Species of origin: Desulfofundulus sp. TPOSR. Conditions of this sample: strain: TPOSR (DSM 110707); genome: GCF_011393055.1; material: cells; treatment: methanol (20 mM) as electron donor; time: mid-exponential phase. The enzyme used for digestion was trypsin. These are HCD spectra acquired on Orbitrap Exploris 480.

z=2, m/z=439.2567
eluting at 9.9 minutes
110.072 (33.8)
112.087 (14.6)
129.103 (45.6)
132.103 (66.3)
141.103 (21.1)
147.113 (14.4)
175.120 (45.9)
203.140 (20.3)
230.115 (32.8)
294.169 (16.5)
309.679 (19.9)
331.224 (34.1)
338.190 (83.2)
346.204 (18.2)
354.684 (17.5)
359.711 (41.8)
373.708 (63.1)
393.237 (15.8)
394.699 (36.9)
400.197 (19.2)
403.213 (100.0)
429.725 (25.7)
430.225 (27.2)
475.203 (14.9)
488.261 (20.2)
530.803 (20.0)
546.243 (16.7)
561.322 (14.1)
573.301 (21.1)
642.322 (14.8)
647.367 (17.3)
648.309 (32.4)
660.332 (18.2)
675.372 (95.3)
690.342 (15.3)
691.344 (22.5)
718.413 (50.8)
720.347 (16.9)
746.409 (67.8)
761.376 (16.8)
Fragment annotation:
110.072,imm(H)
112.087,imm(R-NH3)
132.103,y1
203.140,y2
294.169,b2
309.679,b6++
338.190,b7++
373.708,b8++
393.237,b3
675.372,b7
718.413,a8
746.409,b8
Peptide matches:
1. HRVPAGGAL: 99%
Mods: none
Elemental formula: C38H64N14O10
Monoisotopic mass: 876.4930 Da
Precursor error: +6.7 ppm
Matched intensity: 42%
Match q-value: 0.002
Precursor neutral mass: 876.499 Da
Specificity: one end was not made by the enzyme
Residues the ladder does not order: H1-R2, P4-G6